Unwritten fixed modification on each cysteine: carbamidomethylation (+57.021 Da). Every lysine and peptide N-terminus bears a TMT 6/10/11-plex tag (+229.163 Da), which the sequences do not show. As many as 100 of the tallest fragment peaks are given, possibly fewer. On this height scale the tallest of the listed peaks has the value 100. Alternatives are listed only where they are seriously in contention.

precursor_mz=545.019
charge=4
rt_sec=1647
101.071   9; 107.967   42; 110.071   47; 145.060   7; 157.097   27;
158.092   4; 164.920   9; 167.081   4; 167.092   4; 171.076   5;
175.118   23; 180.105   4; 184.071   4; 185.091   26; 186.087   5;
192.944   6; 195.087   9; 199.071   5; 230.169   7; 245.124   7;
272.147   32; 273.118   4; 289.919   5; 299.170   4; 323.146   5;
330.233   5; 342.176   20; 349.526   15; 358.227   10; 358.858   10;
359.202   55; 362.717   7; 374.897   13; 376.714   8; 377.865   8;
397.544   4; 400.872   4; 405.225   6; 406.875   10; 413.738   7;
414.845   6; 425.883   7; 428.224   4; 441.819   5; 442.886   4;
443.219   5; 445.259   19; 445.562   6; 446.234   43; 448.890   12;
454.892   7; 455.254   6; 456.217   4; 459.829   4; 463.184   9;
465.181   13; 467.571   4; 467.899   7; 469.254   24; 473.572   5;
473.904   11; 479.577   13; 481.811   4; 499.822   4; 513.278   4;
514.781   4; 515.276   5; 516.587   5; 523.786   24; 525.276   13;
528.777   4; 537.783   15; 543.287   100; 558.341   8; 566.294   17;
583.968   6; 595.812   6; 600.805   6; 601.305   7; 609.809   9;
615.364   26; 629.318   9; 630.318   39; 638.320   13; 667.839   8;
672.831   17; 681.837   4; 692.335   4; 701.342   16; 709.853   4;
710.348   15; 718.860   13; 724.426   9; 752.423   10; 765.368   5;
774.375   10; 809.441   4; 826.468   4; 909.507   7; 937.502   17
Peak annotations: [(175.118, "y1 +R"), (359.202, "y3 +PS"), (180.105, "y3²⁺"), (446.234, "y4 +S"), (543.287, "y5 +P"), (272.147, "y5²⁺"), (630.318, "y6 +S"), (358.227, "b1 +Q"), (445.259, "b2 +S"), (558.341, "b3 +L"), (615.364, "b4 +G"), (752.423, "b5 +H"), (376.714, "b5²⁺"), (809.441, "b6 +G"), (405.225, "b6²⁺"), (937.502, "b7 +Q"), (469.254, "b7²⁺"), (537.783, "b8²⁺ +H"), (358.858, "b8³⁺"), (566.294, "b9²⁺ +G"), (377.865, "b9³⁺"), (609.809, "b10²⁺ +S"), (406.875, "b10³⁺"), (638.320, "b11²⁺ +G"), (425.883, "b11³⁺"), (681.837, "b12²⁺ +S"), (454.892, "b12³⁺"), (710.348, "b13²⁺ +G"), (473.904, "b13³⁺"), (774.375, "b14²⁺ +Q"), (516.587, "b14³⁺"), (158.092, "y1-NH3"), (245.124, "y2-NH3"), (342.176, "y3-NH3"), (428.224, "y4-H2O"), (525.276, "y5-H2O"), (528.777, "b8-H2O²⁺"), (600.805, "b10-H2O²⁺"), (629.318, "b11-H2O²⁺"), (672.831, "b12-H2O²⁺"), (701.342, "b13-H2O²⁺"), (765.368, "b14-H2O²⁺"), (330.233, "a1"), (724.426, "a5"), (909.507, "a7"), (145.060, "GS internal"), (157.097, "SP-CO internal"), (167.081, "SP-H2O internal"), (167.092, "GH-CO internal"), (185.091, "SP internal"), (186.087, "GQ internal"), (195.087, "GH internal"), (273.118, "SGQ internal"), (323.146, "HGQ internal"), (101.071, "Q immonium"), (110.071, "H immonium"), (230.169, "whole tag"), (601.305, "b10-H2O²⁺ isotope")]
Rank 1: QSLGHGQHGSGSGQSPSPSR (confidence 99%)
Modifications: only the fixed ones
Formula: C85[13C]4H142N31[15N]O32
Monoisotopic mass: 2176.0572 Da
Cleavages seen: 18 of 19
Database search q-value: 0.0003
Protein: Hornerin (HRNR, Q86YZ3)
Organism: Homo sapiens
Observed mass: 2176.047 Da
Stretches of unproven order: P18-S19

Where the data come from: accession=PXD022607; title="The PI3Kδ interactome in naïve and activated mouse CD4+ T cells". The sample was obtained from Mus musculus. Digested with trypsin. Setup: Q Exactive Plus, HCD.